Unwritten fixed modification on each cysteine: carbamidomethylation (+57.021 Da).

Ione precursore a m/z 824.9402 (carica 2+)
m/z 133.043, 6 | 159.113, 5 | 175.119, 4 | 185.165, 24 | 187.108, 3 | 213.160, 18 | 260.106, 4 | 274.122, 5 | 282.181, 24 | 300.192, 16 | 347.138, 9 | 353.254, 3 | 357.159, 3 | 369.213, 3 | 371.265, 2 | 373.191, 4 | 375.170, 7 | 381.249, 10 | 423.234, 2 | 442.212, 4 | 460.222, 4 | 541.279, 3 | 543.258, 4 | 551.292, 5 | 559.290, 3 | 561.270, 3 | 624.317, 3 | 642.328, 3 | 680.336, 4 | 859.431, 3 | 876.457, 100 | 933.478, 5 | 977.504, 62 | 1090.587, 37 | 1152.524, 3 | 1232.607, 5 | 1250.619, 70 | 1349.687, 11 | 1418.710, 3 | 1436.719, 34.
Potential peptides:
1. VISVCLTPVEQFTR [firm]
Error: +0.3 ppm
Intensity explained: 94%
Backbone bonds with an ion: 10 of 13
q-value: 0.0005
Order not fixed by the main ion series: V1-I2, P8-V9, F12-T13
What each peak is: 133.04 = imm C(cam), 159.11 = internal-SV-CO, 175.12 = y1, 185.17 = a2, 187.11 = internal-SV, 213.16 = b2, 260.11 = internal-VC, 274.12 = internal-CL, 282.18 = b3-H2O, 300.19 = b3, 347.14 = internal-SVC, 357.16 = internal-CLT-H2O, 373.19 = internal-VCL, 375.17 = internal-CLT, 381.25 = b4-H2O, 423.23 = y3, 460.22 = internal-ISVC, 541.28 = b5-H2O, 551.29 = y4, 559.29 = b5, 680.34 = y5, 859.43 = y7-NH3, 876.46 = y7, 977.50 = y8, 1090.59 = y9, 1232.61 = y10-H2O, 1250.62 = y10, 1349.69 = y11, 1418.71 = y12-H2O, 1436.72 = y12

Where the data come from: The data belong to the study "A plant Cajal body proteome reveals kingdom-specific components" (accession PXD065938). This one is from Nicotiana benthamiana. Recorded for this sample: material: leaf nuclear fractions and isolated Cajal bodies; extract: fluorescence-activated sorted nuclei and particles, crosslink reversed; method: label-free, Orbitrap Exploris 480, top20 HCD; pooled peak list. The protease used was trypsin. Note that fragments of known charge are reported as if singly charged.